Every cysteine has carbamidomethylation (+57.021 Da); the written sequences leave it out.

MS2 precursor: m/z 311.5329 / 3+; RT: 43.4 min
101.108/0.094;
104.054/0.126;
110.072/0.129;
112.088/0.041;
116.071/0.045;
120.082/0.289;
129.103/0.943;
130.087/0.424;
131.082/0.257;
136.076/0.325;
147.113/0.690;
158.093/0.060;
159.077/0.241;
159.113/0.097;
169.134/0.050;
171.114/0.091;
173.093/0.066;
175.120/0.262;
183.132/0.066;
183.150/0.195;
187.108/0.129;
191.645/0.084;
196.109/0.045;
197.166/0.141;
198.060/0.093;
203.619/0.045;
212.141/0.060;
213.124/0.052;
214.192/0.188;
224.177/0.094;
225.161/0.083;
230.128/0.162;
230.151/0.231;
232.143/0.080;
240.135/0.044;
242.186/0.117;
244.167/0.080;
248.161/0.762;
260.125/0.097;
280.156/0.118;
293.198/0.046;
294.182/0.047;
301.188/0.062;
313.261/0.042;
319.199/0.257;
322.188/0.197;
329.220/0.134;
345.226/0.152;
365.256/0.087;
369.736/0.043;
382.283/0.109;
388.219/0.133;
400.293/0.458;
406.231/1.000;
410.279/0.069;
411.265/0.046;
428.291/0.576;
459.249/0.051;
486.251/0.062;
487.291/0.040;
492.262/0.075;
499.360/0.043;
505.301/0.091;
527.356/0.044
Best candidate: KISVVSATK
Posterior probability: 0.99
Modified residues: none
Chemical formula: C41H77N11O13
Monoisotopic mass: 931.5702 Da
Precursor mass error: +7.1 ppm
Bonds covered: 7 of 8
Source protein: Apoptotic chromatin condensation inducer in the nucleus (ACIN1, Q9UKV3)
Position in protein: 823-831
Ion assignments:
a1	101.108
y2-17^2	116.071
y1-18	129.103
y1-17	130.087
int. SA-28	131.082
y1	147.113
int. SA	159.077
int. SV-28	159.113
int. AT	173.093
int. SV	187.108
y4^2	203.619
a2	214.192
b2-18	224.177
b2-17	225.161
y2-18	230.151
b2	242.186
y2	248.161
int. SAT	260.125
y3-18	301.188
y3	319.199
b3	329.220
y4-18	388.219
a4	400.293
y4	406.231
b4-18	410.279
b4-17	411.265
b4	428.291
y5-18	487.291
a5	499.360
y5	505.301
b5	527.356

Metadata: Material from Homo sapiens was analysed. Conditions of this sample: material: cell line; strain: TYKNU. The proteins were cleaved with trypsin. Fragment ions were generated by HCD.